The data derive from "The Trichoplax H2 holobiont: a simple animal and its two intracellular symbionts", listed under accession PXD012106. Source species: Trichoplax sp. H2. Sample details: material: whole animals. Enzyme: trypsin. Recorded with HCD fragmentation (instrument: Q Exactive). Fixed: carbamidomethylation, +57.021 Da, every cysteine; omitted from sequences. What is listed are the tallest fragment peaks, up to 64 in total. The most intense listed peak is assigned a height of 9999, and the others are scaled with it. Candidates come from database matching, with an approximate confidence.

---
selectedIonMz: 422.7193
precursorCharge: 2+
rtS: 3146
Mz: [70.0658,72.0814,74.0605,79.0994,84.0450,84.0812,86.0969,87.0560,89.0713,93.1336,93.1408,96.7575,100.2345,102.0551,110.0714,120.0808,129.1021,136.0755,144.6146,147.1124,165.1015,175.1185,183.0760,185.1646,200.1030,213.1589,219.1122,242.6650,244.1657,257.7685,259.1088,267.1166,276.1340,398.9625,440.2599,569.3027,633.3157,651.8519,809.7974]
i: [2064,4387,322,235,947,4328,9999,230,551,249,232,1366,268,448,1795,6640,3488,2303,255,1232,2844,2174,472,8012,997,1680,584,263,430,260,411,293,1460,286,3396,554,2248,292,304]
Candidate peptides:
  FQEPPAR [moderate]
Precursor neutral mass: 843.424 Da
Peak identities:
y1 175.1185
y4 440.2599
y5 569.3027
b2 276.1340
b2-NH3 259.1088
imm. P 70.0658
imm. E-H2O 84.0450
imm. E 102.0551
imm. F 120.0808